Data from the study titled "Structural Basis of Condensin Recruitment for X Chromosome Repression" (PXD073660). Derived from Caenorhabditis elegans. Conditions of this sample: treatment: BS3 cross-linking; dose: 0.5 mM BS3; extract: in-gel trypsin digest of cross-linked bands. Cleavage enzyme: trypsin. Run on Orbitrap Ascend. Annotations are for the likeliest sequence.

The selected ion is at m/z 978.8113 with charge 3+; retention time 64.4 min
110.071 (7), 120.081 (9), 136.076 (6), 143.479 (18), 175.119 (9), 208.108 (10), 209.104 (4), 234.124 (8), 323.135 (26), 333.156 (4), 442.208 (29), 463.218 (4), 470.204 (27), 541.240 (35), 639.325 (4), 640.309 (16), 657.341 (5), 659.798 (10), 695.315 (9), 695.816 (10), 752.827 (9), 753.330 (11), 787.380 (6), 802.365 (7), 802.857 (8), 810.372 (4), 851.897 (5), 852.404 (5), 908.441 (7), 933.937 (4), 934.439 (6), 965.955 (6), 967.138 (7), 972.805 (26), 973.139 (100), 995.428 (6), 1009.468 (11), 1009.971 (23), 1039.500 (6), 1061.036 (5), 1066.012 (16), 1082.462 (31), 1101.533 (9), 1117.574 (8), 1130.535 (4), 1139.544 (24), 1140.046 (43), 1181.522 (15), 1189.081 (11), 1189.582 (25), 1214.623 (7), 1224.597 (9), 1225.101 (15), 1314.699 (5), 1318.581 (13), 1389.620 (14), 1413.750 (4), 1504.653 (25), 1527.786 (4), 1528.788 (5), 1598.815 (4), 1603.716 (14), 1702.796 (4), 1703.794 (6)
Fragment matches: y1 = 175.119; y8 = 995.428; y9 = 1082.462; y10 = 1181.522; y11 = 1318.581; y11++ = 659.798; y12 = 1389.620; y12++ = 695.315; y13 = 1504.653; y13++ = 752.827; y14 = 1603.716; y14++ = 802.365; y15 = 1702.796; y15++ = 851.897; y16++ = 908.441; y17++ = 965.955; y18++ = 1009.468; y19++ = 1066.012; y20++ = 1139.544; y21++ = 1189.081; y22++ = 1224.597; b6 = 657.341; y20-H2O++ = 1130.535; b2-H2O = 208.108; b3-NH3 = 323.135; b4-NH3 = 470.204; b5-NH3 = 541.240; b6-H2O = 639.325; b6-NH3 = 640.309; b7-NH3 = 787.380; b10-H2O = 1101.533; b11-H2O = 1214.623; b13-NH3 = 1413.750; b14-H2O = 1527.786; b15-H2O = 1598.815; prec-H2O+++ = 972.805; prec-NH3+++ = 973.139; int(AH) = 209.104; int(NFA) = 333.156; int(FLSD) = 463.218; imm(H) = 110.071; imm(F) = 120.081; y12++ M+1 = 695.816; y13++ M+1 = 753.330; y15++ M+1 = 852.404; y18++ M+1 = 1009.971; y20++ M+1 = 1140.046; y21++ M+1 = 1189.582; y22++ M+1 = 1225.101; b14-H2O M+1 = 1528.788; y15 M+1 = 1703.794
Potential peptides:
  QPNFAVFLSDIVVN[Deamidated]AHVSGEC[Carbamidomethyl]ETMLR (high, 99%)
Molecular formula: C128H200N34O41S2
Monoisotopic mass: 2933.4052 Da
Precursor mass error: +2.4 ppm
Matched intensity: 86%
Bond coverage: 16 of 25
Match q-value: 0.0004
Source protein: Condensin complex subunit capg-1 (capg-1, G5EFJ4)
Protein positions: 799-824
Protein's organism: Caenorhabditis elegans
Stretches of unproven order: Q1-F4, G19-L25